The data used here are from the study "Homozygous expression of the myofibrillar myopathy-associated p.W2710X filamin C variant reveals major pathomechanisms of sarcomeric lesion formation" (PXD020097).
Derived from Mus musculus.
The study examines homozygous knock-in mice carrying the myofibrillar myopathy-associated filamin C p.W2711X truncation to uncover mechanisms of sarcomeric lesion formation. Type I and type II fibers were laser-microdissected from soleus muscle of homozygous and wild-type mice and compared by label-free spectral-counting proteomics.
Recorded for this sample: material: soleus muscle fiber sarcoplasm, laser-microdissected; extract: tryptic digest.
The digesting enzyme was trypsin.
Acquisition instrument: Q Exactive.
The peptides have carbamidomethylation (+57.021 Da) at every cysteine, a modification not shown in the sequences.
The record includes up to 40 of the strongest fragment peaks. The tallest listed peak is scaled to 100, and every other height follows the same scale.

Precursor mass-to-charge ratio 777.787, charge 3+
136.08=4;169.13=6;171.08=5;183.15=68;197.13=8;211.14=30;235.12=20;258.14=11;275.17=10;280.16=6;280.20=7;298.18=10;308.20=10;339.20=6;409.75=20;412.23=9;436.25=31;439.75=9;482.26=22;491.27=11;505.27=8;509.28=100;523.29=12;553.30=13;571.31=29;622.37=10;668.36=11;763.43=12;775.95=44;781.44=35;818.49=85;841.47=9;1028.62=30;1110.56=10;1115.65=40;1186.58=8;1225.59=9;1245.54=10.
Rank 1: PIPISTTAPPIQSPLPVIPHQK
Match confidence: probable, 90%
Other possibilities: none
Modified residues: none; Monoisotopic mass: 2330.3362 Da; Bond coverage: 10 of 21; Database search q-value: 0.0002; Protein match: LIM domain-binding protein 3 (Ldb3, Q9JKS4); Position in protein: 86-107; Taxon: Mus musculus; Measured neutral mass: 2330.339 Da; Order taken from the database: P1-I2, I4-A8, P9-Q12, P14-L15, P16-V17, Q21-K22
Fragment ions:
275.17,y2
412.23,y3
509.28,y4
622.37,y5
818.49,y7
409.75,y7 2+
1028.62,y9
1115.65,y10
775.95,y14 2+
211.14,b2
308.20,b3
781.44,b8
258.14,y2-NH3
491.27,y4-H2O
763.43,b8-H2O
183.15,a2
280.20,a3
169.13,int. PV-CO
197.13,int. PV
235.12,int. PH
280.16,int. PIS-H2O
298.18,int. PIS
339.20,int. PIQ
436.25,int. PPIQ
523.29,int. PPIQS
571.31,int. PISTTA